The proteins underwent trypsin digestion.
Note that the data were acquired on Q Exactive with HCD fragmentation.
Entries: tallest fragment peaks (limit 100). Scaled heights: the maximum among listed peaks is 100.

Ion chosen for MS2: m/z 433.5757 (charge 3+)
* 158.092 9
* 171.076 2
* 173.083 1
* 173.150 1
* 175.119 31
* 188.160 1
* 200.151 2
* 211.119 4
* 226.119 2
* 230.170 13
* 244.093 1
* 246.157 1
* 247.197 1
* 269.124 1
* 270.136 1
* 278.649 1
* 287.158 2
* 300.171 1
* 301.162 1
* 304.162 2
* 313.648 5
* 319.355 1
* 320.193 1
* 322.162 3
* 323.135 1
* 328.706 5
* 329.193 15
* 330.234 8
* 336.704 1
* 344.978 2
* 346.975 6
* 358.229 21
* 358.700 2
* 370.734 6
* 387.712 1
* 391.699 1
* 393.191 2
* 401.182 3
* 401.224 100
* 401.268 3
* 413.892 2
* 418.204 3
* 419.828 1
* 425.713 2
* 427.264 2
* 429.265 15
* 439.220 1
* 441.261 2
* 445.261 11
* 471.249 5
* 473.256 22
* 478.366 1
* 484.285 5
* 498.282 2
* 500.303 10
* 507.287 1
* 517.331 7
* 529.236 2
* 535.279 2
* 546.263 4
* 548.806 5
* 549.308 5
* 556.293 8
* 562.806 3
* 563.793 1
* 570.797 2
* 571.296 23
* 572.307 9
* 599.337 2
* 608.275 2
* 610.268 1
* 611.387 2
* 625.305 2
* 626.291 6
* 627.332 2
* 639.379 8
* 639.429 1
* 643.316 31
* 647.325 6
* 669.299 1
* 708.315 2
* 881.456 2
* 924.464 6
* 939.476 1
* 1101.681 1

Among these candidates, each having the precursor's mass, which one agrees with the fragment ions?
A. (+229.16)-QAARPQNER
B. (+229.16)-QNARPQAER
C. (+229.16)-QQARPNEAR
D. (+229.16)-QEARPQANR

The answer is A. The matched b and y ions number 14 for A, 6 for B, 5 for C and 4 for D.

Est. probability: 99%
Annotation: 158.092 = y1-NH3, 175.119 = y1, 230.170 = tag ion, 304.162 = y2, 313.648 = y5-NH3^2+, 320.193 = b4-NH3^2+, 322.162 = y5^2+, 328.706 = b4^2+, 330.234 = a1, 358.229 = b1, 391.699 = y6-NH3^2+, 401.182 = y3-NH3, 401.268 = a2, 418.204 = y3, 429.265 = b2, 441.261 = b6^2+, 471.249 = y8^2+, 498.282 = b7^2+, 500.303 = b3, 529.236 = y4-NH3, 546.263 = y4, 562.806 = b8^2+, 625.305 = y5-H2O, 626.291 = y5-NH3, 639.379 = b4-NH3, 643.316 = y5, 924.464 = y8-NH3